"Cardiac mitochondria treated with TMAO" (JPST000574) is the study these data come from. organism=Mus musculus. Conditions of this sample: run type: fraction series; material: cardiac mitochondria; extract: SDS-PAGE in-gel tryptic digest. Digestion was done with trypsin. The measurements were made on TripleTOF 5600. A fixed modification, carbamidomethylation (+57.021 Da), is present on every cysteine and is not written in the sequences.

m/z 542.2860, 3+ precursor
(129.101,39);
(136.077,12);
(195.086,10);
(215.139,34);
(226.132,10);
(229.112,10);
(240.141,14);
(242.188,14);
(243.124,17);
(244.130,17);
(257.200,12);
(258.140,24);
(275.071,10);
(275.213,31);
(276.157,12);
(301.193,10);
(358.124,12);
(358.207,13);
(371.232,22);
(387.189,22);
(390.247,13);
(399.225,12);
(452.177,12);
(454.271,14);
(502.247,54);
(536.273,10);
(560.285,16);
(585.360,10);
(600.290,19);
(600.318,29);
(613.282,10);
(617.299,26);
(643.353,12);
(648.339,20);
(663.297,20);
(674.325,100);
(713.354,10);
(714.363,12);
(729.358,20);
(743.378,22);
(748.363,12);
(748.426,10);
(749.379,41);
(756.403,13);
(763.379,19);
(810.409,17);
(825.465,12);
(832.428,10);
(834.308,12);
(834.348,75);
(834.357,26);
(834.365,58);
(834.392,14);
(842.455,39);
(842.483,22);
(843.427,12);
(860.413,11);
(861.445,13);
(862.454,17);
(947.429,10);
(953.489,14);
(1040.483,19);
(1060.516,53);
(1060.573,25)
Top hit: IKELTYQTEEDKK
Conf.: 90%
PTMs: none | Molecular formula: C71H117N17O26 | Precursor mass error: +0.4 ppm | Backbone bonds with an ion: 5 of 12 | Source protein: Myosin-6 (Myh6, Q02566) | Location: 1849-1861 | Protein's organism: Mus musculus
Marked peaks:
(129.101,39) y1-H2O+;
(136.077,12) imm(Y);
(195.086,10) ?;
(215.139,34) ?;
(226.132,10) ?;
(229.112,10) ?;
(240.141,14) ?;
(242.188,14) b2+;
(243.124,17) ?;
(244.130,17) ?;
(257.200,12) y2-H2O+;
(258.140,24) ?;
(275.071,10) ?;
(275.213,31) ?;
(276.157,12) ?;
(301.193,10) ?;
(358.124,12) ?;
(358.207,13) ?;
(371.232,22) b3+;
(387.189,22) ?;
(390.247,13) ?;
(399.225,12) ?;
(452.177,12) ?;
(454.271,14) ?;
(502.247,54) y4-NH3+;
(536.273,10) precursor-H2O+++;
(560.285,16) ?;
(585.360,10) b5+;
(600.290,19) ?;
(600.318,29) ?;
(613.282,10) ?;
(617.299,26) ?;
(643.353,12) ?;
(648.339,20) ?;
(663.297,20) ?;
(674.325,100) ?;
(713.354,10) ?;
(714.363,12) ?;
(729.358,20) ?;
(743.378,22) ?;
(748.363,12) ?;
(748.426,10) b6+;
(749.379,41) y6+;
(756.403,13) ?;
(763.379,19) ?;
(810.409,17) ?;
(825.465,12) ?;
(832.428,10) ?;
(834.308,12) ?;
(834.348,75) ?;
(834.357,26) ?;
(834.365,58) ?;
(834.392,14) ?;
(842.455,39) ?;
(842.483,22) ?;
(843.427,12) ?;
(860.413,11) y7-NH3+;
(861.445,13) ?;
(862.454,17) ?;
(947.429,10) ?;
(953.489,14) ?;
(1040.483,19) y8+;
(1060.516,53) ?;
(1060.573,25) ?